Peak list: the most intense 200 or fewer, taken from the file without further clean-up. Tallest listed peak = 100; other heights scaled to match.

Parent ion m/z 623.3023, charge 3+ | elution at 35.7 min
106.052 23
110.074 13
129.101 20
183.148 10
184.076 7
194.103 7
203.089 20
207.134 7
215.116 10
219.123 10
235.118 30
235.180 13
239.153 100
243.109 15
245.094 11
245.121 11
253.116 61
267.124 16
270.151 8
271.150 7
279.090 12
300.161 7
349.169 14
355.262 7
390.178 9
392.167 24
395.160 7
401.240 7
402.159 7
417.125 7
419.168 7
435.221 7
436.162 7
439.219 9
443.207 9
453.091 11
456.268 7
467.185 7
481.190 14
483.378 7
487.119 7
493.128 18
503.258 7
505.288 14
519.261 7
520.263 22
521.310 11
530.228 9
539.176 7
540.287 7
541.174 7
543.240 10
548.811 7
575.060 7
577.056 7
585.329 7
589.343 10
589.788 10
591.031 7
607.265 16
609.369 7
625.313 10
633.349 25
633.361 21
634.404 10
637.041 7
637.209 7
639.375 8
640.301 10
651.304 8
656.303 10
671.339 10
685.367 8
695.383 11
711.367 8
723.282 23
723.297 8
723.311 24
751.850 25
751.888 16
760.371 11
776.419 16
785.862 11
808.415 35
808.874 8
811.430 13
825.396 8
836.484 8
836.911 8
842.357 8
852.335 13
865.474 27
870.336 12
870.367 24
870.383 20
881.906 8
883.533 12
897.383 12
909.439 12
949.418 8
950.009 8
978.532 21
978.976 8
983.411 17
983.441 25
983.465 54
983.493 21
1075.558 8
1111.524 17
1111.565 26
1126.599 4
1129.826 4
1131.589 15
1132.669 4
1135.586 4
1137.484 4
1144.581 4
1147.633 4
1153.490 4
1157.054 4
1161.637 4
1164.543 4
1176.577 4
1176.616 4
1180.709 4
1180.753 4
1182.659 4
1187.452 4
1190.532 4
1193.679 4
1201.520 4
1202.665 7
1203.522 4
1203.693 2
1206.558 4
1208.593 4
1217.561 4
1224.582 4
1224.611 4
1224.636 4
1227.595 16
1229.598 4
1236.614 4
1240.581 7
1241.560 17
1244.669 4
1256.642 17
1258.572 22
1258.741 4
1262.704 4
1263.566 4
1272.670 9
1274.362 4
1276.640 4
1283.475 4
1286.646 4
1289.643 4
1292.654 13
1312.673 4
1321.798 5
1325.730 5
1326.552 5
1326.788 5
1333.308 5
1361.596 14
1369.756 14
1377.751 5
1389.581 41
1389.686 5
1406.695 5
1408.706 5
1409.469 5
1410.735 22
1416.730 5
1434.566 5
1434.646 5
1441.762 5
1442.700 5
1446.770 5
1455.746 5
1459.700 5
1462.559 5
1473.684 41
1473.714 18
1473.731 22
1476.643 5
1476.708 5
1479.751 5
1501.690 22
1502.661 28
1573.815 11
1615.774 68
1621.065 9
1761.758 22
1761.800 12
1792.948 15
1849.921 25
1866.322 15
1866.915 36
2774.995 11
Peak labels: y1 = 106.052; y2 = 253.116; y13^2 = 811.430; b4 = 481.190; b6 = 723.282; b7 = 870.367; b8 = 983.441; b9 = 1111.524; b10 = 1258.572; b11 = 1389.581; b12 = 1502.661; b12^2 = 751.850; b13 = 1615.774; b13^2 = 808.415; b14^2 = 881.906; y10-NH3 = 1256.642; y11-H2O^2 = 685.367; b7-H2O = 852.335; b10-H2O = 1240.581; b10-NH3 = 1241.560; a7 = 842.357; a11 = 1361.596; internal NQF = 390.178; internal M(+15.99)MI = 392.167; internal NQFI = 503.258; internal MIIF = 505.288; internal IKM(+15.99)M = 520.263; imm H = 110.074
Peptide: DMPHNQFIKM(+15.99)MIIFS, probability 0.70; alternatively DMPHNQFIKMM(+15.99)IIFS, probability 0.25
Same sequence; the site is what is uncertain.
Protein: Lysosomal-associated transmembrane protein 5 (LAPTM5, Q13571)
Protein's organism: Homo sapiens

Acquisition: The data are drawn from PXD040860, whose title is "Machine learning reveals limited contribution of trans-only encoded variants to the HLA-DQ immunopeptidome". The sample was prepared from Homo sapiens. Experimental condition: run type: fraction series; strain: IHW09013; material: HLA-homozygous B lymphoblastoid cells; medium: RPMI with 15% fetal bovine serum and sodium pyruvate; extract: HLA-DQ-bound peptides (SPVL3 antibody affinity eluate); fraction: RP-HPLC fraction 27. The analysis was done without digesting the sample with a protease. Measurements were performed with TripleTOF 5600 as the instrument.